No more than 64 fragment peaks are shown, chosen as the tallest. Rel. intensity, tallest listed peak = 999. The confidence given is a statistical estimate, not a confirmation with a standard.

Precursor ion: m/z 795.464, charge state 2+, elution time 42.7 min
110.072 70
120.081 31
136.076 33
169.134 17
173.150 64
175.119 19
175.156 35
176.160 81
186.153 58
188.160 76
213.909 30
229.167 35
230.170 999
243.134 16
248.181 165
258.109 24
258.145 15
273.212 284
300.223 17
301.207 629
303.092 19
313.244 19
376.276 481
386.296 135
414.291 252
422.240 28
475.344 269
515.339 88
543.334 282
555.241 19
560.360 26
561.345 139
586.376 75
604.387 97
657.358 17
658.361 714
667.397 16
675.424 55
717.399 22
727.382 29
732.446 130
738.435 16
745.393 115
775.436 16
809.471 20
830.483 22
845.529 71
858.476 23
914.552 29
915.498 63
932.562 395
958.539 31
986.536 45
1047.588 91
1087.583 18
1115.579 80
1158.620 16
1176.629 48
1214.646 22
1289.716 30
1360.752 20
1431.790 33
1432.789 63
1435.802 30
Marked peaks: whole tag at 230.170, int IE at 243.134, int GAE at 258.109, int SLG at 258.145, a1 at 273.212, b1 at 301.207, y1 at 376.276, a2 at 386.296, b2 at 414.291, y2 at 475.344, a3 at 515.339, b3 at 543.334, y3-H2O at 586.376, y3 at 604.387, b4 at 658.361, y4 at 675.424, a5 at 717.399, b5-H2O at 727.382, y5 at 732.446, b5 at 745.393, a6 at 830.483, y6 at 845.529, b6 at 858.476, y7-H2O at 914.552, b7 at 915.498, y7 at 932.562, a8 at 958.539, b8 at 986.536, y8 at 1047.588, a9 at 1087.583, b9 at 1115.579, y9-H2O at 1158.620, y9 at 1176.629, b10 at 1214.646, y10 at 1289.716
Interpretation: [+229.1629]-AIEN[+0.9840]SLGAEVK[+229.1629]
Chance of being right: 99%
Competing matches: none found
Mods: a TMT 6/10/11-plex tag on the N-terminus, deamidation on N4 and a TMT 6/10/11-plex tag on K11; Matched intensity: 82%; Cleavages seen: 10 of 10; Neutral mass: 1588.913 Da

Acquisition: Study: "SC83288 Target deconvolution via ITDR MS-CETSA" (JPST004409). Species: Plasmodium falciparum. Target deconvolution of the antimalarial compound SC83288 in live Plasmodium falciparum using isothermal dose-response mass spectrometry cellular thermal shift assay (ITDR-MS-CETSA). Cells were treated with a 10-point drug concentration range plus DMSO, heated at one of four temperatures (37, 50, 55, 60 °C), and the dose series was multiplexed by TMT labelling and split into 20 high-pH fractions per temperature. Digestion: trypsin. The instrument was Q Exactive, and the fragmentation method was HCD.